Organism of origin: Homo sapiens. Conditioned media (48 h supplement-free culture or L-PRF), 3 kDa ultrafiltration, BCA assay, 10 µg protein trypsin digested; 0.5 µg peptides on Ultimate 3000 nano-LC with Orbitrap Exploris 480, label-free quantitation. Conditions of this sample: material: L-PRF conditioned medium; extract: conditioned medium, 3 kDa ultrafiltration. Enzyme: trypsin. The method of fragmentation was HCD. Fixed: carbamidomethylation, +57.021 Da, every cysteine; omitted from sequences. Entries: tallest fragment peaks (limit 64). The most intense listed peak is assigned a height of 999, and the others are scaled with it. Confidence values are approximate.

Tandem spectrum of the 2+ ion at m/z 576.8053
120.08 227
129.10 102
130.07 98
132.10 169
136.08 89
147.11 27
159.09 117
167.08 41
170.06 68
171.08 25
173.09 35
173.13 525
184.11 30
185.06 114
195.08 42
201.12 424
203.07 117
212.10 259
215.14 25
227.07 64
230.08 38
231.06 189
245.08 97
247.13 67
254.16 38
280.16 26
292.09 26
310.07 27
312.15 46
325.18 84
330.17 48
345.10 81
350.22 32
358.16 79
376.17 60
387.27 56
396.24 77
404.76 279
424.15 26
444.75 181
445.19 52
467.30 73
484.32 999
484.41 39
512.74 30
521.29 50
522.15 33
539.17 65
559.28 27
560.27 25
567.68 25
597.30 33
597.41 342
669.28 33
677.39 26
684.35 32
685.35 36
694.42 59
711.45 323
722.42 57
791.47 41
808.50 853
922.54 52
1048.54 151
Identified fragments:
387.27 y3 +RLV
484.32 y4 +P
597.41 y5 +L
711.45 y6 +N
808.50 y7 +P
404.76 y7++
922.54 y8 +N
231.06 b2 +DD
345.10 b3 +N
669.28 b6 +PNL
467.30 y4-NH3
694.42 y6-NH3
791.47 y7-NH3
396.24 y7-NH3++
424.15 b4-H2O
539.17 b5-NH3
203.07 a2
184.11 NP-CO internal
212.10 NP internal
230.08 DN internal
254.16 PR internal
325.18 PNL internal
Assignment: DDNPNLPRLV
Probability: 99%
Elemental formula: C49H81N15O17; Theoretical neutral mass: 1151.5935 Da; Error: +2.2 ppm; Bond coverage: 6 of 9; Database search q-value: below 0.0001; Source protein: Albumin (ALB, P02768); Species: Homo sapiens; Termini: one end was not made by the enzyme; Residues the ladder does not order: R8-V10